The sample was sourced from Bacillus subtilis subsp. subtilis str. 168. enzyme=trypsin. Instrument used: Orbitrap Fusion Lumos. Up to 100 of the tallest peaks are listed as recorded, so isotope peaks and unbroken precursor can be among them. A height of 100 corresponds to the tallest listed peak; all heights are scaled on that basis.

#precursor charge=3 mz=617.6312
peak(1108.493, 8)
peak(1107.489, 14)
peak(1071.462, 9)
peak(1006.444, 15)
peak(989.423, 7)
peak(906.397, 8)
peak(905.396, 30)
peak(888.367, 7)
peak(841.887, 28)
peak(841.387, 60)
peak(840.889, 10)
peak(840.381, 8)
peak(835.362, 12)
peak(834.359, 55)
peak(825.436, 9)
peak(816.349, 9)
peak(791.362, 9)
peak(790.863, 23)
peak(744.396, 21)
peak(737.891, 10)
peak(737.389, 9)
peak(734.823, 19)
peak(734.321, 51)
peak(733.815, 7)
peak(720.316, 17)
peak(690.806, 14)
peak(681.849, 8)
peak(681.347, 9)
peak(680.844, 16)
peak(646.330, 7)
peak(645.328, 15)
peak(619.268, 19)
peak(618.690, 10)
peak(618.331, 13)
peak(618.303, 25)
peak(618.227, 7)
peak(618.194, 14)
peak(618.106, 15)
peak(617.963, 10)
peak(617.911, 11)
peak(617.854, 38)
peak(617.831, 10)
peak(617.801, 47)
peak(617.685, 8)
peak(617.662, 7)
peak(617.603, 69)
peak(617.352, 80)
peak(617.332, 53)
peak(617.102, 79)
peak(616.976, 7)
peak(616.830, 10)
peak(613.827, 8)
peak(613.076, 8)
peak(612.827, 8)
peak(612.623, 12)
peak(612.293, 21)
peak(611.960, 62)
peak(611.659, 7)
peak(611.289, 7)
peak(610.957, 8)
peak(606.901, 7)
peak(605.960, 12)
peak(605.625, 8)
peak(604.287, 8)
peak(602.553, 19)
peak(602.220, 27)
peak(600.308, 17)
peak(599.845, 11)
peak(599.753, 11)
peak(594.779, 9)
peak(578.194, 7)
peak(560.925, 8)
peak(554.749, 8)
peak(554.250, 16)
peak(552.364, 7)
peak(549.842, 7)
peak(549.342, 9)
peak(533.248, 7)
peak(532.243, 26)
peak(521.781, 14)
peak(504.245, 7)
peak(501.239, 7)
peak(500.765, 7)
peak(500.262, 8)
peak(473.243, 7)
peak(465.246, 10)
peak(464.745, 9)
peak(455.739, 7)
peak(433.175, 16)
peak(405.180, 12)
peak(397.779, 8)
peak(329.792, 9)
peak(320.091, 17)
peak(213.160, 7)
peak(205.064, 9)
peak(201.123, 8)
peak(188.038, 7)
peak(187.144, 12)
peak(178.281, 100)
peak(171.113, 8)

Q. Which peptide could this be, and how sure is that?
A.
1) GM(ox)DIVIVTTANTDEEAR (very high, 99%)

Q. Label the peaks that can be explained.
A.
* 611.960 = precursor-NH3^3
* 834.359 = y7
* 617.332 = a6
* 905.396 = y8
* 532.243 = b5
* 612.293 = precursor-NH3^3+i
* 744.396 = b7
* 619.268 = y5
* 320.091 = b3
* 720.316 = y6
* 554.250 = y10^2
* 433.175 = b4
* 1006.444 = y9
* 645.328 = b6
* 1107.489 = y10
* 405.180 = a4
* 835.362 = y7+i
* 612.623 = precursor-NH3^3+2i
* 816.349 = y7-H2O
* 205.064 = b2
* 594.779 = y11-H2O^2
* 906.397 = y8+i
* 554.749 = y10^2+i
* 1108.493 = y10+i
* 533.248 = b5+i
* 504.245 = y4
* 646.330 = b6+i
* 989.423 = y9-NH3
* 888.367 = y8-NH3

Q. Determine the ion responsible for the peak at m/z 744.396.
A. Peak m/z 744.396 -> b7: the first 7 residues (GMDIVIV), charge 1+.